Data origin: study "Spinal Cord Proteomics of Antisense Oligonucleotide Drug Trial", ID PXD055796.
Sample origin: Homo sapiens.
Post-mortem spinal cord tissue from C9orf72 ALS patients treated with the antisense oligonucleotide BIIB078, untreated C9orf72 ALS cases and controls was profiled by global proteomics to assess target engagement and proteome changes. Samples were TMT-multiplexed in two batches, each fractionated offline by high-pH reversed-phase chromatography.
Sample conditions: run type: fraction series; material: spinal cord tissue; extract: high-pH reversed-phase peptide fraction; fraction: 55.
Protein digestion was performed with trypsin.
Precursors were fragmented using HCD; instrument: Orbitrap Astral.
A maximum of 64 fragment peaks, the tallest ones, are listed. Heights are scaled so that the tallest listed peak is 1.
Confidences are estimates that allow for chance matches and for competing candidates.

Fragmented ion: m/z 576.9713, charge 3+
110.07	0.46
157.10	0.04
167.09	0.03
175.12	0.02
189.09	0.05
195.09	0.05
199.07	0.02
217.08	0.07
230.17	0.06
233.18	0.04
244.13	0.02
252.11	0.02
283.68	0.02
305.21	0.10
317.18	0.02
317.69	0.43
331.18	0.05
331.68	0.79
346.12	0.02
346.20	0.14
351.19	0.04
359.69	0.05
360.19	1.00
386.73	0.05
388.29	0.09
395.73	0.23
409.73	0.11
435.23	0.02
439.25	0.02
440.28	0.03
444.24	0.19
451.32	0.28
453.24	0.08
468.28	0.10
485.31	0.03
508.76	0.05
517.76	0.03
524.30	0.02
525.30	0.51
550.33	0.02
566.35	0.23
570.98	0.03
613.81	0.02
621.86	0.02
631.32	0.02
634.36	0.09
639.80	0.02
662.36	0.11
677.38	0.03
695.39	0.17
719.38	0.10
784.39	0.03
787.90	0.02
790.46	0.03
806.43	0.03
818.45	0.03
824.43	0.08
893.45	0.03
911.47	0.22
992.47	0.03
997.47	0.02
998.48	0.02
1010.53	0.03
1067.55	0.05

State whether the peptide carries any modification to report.
Yes, the following: a TMTpro tag on the N-terminus and a TMTpro tag on K10.

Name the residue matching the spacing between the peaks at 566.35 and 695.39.
Measured gap 129.04 versus residue mass 129.04: a match to glutamate (E).

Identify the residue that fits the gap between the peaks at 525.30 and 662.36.
Here the gap is 137.06, a match for histidine (H) with its residue mass of 137.06.

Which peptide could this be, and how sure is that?
(tmtpro)-YGHGVSEEDK(tmtpro)
Est. probability: 0.99

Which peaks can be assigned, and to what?
* 451.32 = y1
* 566.35 = y2
* 283.68 = y2^2
* 695.39 = y3
* 824.43 = y4
* 911.47 = y5
* 1010.53 = y6
* 1067.55 = y7
* 631.32 = y9^2
* 468.28 = b1
* 525.30 = b2
* 662.36 = b3
* 331.68 = b3^2
* 719.38 = b4
* 360.19 = b4^2
* 818.45 = b5
* 409.73 = b5^2
* 453.24 = b6^2
* 517.76 = b7^2
* 639.80 = b9^2
* 677.38 = y3-18
* 806.43 = y4-18
* 893.45 = y5-18
* 351.19 = b4-18^2
* 444.24 = b6-18^2
* 508.76 = b7-18^2
* 440.28 = a1
* 634.36 = a3
* 790.46 = a5
* 570.98 = p-18^3
* 157.10 = int GV
* 167.09 = int GH-28
* 189.09 = int SE-28
* 195.09 = int GH
* 199.07 = int SE-18
* 217.08 = int SE
* 244.13 = int GVS
* 252.11 = int GHG
* 346.12 = int SEE
* 110.07 = imm(H)
* 305.21 = intact tag